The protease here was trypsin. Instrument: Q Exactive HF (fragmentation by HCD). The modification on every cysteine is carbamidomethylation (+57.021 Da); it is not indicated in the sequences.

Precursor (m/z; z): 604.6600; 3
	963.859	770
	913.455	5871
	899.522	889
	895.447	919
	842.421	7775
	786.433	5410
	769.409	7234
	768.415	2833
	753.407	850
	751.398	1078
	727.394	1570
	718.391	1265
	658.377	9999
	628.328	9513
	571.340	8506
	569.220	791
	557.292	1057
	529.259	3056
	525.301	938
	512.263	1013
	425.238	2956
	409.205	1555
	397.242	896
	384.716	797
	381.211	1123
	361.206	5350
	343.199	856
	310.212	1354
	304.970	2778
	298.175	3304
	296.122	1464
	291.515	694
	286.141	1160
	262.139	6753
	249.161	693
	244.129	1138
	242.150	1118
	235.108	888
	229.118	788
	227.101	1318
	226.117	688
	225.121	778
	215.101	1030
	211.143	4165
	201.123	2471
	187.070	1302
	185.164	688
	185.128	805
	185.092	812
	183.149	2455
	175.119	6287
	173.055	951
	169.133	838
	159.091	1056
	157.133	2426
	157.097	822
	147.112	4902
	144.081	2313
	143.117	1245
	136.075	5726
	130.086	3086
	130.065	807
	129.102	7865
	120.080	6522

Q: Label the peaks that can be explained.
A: y1-H2O at 129.102 | y1-NH3 at 130.086 | y1 at 147.112 | internal-SP-CO at 157.097 | internal-AL-CO at 157.133 | b2 at 173.055 | internal-PL-CO at 183.149 | internal-SP at 185.092 | internal-AL at 185.128 | internal-DA at 187.070 | internal-PL at 211.143 | internal-DV at 215.101 | internal-LQ at 242.150 | y2-H2O at 244.129 | y2 at 262.139 | b3 at 286.141 | internal-SPL at 298.175 | internal-PLV at 310.212 | y3-H2O at 343.199 | y3 at 361.206 | y7-H2O 2+ at 384.716 | internal-SPLV at 397.242 | internal-PLVD at 425.238 | b5 at 529.259 | y5 at 571.340 | b6 at 628.328 | y6 at 658.377 | b7 at 727.394 | y7-H2O at 768.415 | y7-NH3 at 769.409 | y7 at 786.433 | b8 at 842.421 | b9-H2O at 895.447 | y8 at 899.522 | b9 at 913.455

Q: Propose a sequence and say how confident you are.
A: DGLKDVVDALQSPLVDK [99%]

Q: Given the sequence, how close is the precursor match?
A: Against the calculated m/z of 604.6632, the error is -5.2 ppm.

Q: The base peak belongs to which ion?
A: Assignment for m/z 658.377: y6, i.e. the last 6 residues (SPLVDK), charge 1+.